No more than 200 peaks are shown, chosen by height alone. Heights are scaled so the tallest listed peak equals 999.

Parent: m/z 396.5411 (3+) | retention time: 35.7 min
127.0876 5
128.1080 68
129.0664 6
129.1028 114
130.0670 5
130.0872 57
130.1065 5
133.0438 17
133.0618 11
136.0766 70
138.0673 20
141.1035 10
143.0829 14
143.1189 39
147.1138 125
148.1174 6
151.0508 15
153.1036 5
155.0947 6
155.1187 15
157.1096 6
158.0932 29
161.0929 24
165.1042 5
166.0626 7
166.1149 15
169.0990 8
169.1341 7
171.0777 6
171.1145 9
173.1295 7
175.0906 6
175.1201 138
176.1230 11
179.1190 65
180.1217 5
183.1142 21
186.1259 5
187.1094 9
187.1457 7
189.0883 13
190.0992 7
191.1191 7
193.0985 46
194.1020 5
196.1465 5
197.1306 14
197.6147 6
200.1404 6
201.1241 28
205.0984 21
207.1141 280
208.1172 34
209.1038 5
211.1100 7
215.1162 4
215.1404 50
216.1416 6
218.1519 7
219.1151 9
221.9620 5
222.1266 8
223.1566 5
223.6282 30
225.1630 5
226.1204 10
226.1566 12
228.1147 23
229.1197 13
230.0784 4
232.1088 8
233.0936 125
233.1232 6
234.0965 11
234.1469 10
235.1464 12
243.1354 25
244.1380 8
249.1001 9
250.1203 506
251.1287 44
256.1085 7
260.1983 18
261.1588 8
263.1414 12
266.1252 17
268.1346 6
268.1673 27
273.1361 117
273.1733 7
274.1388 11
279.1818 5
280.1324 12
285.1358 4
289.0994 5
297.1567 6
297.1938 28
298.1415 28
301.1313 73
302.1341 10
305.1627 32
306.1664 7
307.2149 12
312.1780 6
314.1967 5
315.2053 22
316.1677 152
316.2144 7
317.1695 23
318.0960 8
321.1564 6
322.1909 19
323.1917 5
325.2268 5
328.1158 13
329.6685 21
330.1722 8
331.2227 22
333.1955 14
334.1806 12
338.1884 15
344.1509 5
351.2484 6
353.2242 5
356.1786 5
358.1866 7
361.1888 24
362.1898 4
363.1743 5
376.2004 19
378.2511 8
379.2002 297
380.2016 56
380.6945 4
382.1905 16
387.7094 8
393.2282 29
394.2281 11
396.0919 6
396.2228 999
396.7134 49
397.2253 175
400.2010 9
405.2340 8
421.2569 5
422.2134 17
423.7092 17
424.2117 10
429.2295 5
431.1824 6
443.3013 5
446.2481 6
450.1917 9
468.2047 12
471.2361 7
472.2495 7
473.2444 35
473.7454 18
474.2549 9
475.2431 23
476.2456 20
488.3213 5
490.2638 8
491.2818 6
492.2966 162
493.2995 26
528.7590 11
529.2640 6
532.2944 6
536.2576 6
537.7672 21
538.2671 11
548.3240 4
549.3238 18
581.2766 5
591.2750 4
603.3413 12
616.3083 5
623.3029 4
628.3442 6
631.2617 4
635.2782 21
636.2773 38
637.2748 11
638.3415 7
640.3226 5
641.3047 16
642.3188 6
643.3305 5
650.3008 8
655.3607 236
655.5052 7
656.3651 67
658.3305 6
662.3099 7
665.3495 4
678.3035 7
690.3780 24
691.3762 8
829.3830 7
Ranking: {"IEVSTPDDRR": "90%"}
Mods: none; Elemental formula: C48H82N16O19; Precursor error: +6.1 ppm; Matched intensity: 9%; Bonds covered: 7 of 9; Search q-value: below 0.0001; From protein: Eukaryotic initiation factor 4B protein (778479, Q0N2S3); Residues: 150-159; Measured neutral mass: 1186.601 Da; Residues the ladder does not order: S4-T5, P6-D7
Matched peaks: 157.1096 -> y1-H2O+, 158.0932 -> y1-NH3+, 166.1149 -> y2++, 175.1201 -> y1+, 176.1230 -> y1+ 13C, 215.1162 -> y3-NH3++, 215.1404 -> a2+, 216.1416 -> a2+ 13C, 223.6282 -> y3++, 243.1354 -> b2+, 244.1380 -> b2+ 13C, 314.1967 -> y2-NH3+, 321.1564 -> y5-NH3++, 329.6685 -> y5++, 330.1722 -> y5++ 13C, 331.2227 -> y2+, 423.7092 -> y7++, 424.2117 -> y7++ 13C, 446.2481 -> y3+, 473.2444 -> y8++, 473.7454 -> y8++ 13C, 528.7590 -> y9-H2O++, 529.2640 -> y9-H2O++ 13C, 537.7672 -> y9++, 538.2671 -> y9++ 13C, 640.3226 -> y5-H2O+, 641.3047 -> y5-NH3+, 658.3305 -> y5+, 829.3830 -> y7-NH3+

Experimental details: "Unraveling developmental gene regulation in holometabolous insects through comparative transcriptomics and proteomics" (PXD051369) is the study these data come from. The sample was sourced from Bombyx mori. The sample: material: whole animal; time: egg, freshly laid (white); stage: egg. Cleaved with trypsin. Instrument: Orbitrap Exploris 480; fragmentation: HCD.